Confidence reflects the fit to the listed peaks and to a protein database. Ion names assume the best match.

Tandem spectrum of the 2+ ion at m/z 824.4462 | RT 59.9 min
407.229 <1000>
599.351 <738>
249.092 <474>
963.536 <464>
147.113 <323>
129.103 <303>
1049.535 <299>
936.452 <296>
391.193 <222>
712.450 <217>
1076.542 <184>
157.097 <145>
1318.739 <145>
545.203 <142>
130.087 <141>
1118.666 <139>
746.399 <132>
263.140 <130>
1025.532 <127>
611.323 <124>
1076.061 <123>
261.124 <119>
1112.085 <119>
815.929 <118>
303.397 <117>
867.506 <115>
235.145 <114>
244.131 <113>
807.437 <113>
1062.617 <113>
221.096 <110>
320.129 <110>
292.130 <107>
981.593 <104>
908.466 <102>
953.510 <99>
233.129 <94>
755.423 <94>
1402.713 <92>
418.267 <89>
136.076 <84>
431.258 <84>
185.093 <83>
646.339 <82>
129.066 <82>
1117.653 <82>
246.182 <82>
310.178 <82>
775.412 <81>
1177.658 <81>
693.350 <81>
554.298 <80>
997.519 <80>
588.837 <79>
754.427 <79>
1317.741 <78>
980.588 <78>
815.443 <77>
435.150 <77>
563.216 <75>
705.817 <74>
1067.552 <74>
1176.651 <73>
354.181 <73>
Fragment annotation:
- y1 +K, 147.113
- y2 +V, 246.182
- y5 +GGA, 431.258
- y7 +PA, 599.351
- y10 +GH(cam)L, 963.536
- y11 +V, 1062.617
- y12 +N, 1176.651
- y12(2+), 588.837
- y13(2+) +D, 646.339
- y15(2+) +SL, 746.399
- b2 +VG, 157.097
- b3 +S, 244.131
- b9, 936.452
- b10 +L, 1049.535
- b15, 1402.713
- y1-NH3, 130.087
- b15-NH3(2+), 693.350
- a2, 129.103
- prec-H2O(2+), 815.443
- prec-NH3(2+), 815.929
- y12+i, 1177.658
Match: VGSLDNVGH(cam)LPAGGAVK [0.75]

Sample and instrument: This one is from Homo sapiens. Sample conditions: material: anti-Flag immunoprecipitate from whole-cell lysate; extract: Flag affinity pull-down, SDS-PAGE gel bands. Digestion was done with trypsin. The peptide ions were fragmented by HCD; the mass spectrometer was Q Exactive HF.